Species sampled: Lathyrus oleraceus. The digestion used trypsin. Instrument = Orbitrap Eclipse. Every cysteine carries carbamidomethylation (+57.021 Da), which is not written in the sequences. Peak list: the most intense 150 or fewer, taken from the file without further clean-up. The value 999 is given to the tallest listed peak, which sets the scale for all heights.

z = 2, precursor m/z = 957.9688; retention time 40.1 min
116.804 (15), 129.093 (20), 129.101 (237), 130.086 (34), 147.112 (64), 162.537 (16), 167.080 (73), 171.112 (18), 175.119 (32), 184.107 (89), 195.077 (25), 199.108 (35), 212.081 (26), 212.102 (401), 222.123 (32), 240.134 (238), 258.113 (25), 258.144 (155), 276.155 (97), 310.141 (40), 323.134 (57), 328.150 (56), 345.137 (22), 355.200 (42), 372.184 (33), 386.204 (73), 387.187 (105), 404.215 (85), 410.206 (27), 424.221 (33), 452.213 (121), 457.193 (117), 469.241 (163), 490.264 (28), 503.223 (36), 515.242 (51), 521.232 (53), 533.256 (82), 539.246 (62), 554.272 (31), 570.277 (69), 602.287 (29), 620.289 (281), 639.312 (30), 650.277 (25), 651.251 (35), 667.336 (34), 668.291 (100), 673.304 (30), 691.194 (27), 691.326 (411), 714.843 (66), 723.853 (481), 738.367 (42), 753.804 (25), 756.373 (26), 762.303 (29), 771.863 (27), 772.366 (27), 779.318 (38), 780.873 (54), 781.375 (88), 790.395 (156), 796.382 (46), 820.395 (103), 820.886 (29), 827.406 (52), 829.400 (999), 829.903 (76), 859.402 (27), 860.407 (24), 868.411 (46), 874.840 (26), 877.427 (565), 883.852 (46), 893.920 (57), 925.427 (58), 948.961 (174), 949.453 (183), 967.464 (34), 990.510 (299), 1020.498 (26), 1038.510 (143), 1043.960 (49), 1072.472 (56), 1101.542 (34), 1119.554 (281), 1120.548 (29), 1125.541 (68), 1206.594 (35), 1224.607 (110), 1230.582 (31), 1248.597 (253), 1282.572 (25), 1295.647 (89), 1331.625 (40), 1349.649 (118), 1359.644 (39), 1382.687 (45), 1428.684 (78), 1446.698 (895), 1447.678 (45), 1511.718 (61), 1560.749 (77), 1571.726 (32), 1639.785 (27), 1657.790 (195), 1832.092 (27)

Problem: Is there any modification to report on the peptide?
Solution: No, nothing to report.

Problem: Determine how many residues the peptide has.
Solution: It has 17 residues.

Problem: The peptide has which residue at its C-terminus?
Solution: K, that is, lysine.

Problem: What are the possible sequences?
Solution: KEPNPTEEISVASEQEK, 99%

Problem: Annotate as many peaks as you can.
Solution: 129.101 y1-H2O, 130.086 y1-NH3, 147.112 y1, 171.112 internal VA, 184.107 internal PN-CO, 199.108 internal PT, 212.102 internal PN, 240.134 b2-H2O, 258.144 b2, 276.155 y2, 310.141 internal PTE-H2O, 328.150 internal PTE, 355.200 b3, 386.204 y3-H2O, 387.187 y3-NH3, 404.215 y3, 410.206 internal PNPT, 452.213 b4-NH3, 457.193 internal PTEE, 469.241 b4, 515.242 y4-H2O, 533.256 y4, 539.246 internal PNPTE, 554.272 b10-H2O²⁺, 570.277 internal PTEEI, 620.289 y5, 667.336 b6, 668.291 internal PNPTEE, 691.326 y6, 714.843 y13-H2O²⁺, 723.853 y13²⁺, 771.863 y14-H2O²⁺, 772.366 y14-H2O²⁺ isotope, 780.873 y14²⁺, 781.375 y14²⁺ isotope, 790.395 y7, 796.382 b7, 820.395 b15²⁺, 820.886 y15-NH3²⁺, 829.400 y15²⁺, 829.903 y15²⁺ isotope, 877.427 y8, 893.920 y16²⁺, 925.427 b8, 948.961 prec-H2O²⁺, 990.510 y9, 1020.498 b9-H2O, 1038.510 b9, 1101.542 y10-H2O, 1119.554 y10, 1120.548 y10 isotope, 1125.541 b10, 1206.594 b11-H2O, 1224.607 b11, 1230.582 y11-H2O, 1248.597 y11, 1295.647 b12, 1331.625 y12-H2O, 1349.649 y12, 1382.687 b13, 1428.684 y13-H2O, 1446.698 y13, 1511.718 b14, 1560.749 y14, 1639.785 b15, 1657.790 y15